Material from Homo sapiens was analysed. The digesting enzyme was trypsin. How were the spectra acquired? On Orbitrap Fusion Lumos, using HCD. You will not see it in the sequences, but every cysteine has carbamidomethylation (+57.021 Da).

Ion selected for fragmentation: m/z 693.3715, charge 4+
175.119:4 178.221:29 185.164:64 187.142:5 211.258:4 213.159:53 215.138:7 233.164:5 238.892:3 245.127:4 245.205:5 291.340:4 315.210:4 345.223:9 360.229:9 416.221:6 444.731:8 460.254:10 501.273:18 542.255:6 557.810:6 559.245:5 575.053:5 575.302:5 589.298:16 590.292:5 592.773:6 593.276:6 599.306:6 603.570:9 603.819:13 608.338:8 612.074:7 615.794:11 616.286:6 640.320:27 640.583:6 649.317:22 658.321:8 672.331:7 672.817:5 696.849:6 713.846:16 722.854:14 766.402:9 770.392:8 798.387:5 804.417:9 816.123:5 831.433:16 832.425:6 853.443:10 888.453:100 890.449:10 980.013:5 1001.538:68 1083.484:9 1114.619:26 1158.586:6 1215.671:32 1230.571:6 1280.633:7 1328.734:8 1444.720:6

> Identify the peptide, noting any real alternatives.
#1 VIFPAAEDKDQDLITIIGK(gg)EDAVR [confident, 99%]

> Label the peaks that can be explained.
175.119 is y1, 185.164 is a2, 187.142 is int(IT-CO), 213.159 is b2, 215.138 is int(IT), 245.127 is int(FP), 345.223 is y3, 360.229 is b3, 416.221 is y6++, 444.731 is y7++, 460.254 is y4, 501.273 is y8++, 557.810 is y9++, 589.298 is y5, 603.570 is y21++++, 603.819 is y21++++ M+1, 608.338 is y10++, 804.417 is y21+++, 831.433 is y6, 853.443 is y22+++, 888.453 is y7, 1001.538 is y8, 1114.619 is y9, 1215.671 is y10, 1328.734 is y11